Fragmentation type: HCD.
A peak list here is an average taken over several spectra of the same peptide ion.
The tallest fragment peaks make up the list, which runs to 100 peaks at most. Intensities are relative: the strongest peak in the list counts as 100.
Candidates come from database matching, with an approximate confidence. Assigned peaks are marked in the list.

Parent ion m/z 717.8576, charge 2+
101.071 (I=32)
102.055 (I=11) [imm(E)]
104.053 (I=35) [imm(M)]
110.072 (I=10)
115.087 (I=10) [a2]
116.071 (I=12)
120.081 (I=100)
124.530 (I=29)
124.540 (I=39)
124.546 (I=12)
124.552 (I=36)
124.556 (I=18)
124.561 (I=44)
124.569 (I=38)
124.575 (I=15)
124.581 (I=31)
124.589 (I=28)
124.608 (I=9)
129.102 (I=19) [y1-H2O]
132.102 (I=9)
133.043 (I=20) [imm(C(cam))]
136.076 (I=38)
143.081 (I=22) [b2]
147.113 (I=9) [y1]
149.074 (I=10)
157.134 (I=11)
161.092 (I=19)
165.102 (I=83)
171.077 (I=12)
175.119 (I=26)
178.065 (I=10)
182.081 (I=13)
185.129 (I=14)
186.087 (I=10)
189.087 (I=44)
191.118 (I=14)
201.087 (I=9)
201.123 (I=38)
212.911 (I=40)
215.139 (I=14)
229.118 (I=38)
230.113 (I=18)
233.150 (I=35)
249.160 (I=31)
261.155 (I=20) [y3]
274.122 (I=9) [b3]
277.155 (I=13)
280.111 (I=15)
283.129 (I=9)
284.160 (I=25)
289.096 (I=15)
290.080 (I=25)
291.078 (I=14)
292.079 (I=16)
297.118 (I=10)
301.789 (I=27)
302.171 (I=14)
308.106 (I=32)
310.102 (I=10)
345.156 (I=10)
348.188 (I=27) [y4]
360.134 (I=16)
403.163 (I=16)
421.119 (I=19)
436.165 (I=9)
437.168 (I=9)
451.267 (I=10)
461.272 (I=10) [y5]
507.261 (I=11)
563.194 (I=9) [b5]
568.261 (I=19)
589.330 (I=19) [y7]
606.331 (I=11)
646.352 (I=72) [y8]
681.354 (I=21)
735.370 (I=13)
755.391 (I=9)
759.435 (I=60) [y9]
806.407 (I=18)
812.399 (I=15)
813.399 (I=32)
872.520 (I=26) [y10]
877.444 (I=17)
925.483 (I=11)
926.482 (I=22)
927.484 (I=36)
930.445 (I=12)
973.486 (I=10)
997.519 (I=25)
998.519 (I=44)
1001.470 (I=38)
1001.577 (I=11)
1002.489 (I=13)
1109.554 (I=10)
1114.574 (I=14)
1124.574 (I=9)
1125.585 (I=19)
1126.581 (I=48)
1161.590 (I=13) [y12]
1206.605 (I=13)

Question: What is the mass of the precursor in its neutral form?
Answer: 1433.701 Da, calculated as (m/z − 1.00728) × 2.

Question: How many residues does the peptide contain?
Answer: Residue count: 15.

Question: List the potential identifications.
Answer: AAMC(cam)EILGGALSGGK [almost certain]

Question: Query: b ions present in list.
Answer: b2, b3 and b5.

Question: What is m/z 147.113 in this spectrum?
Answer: Assignment for m/z 147.113: y1, i.e. the last residue (K), charge 1+.

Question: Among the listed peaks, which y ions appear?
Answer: y1, y3, y4, y5, y7, y8, y9, y10 and y12.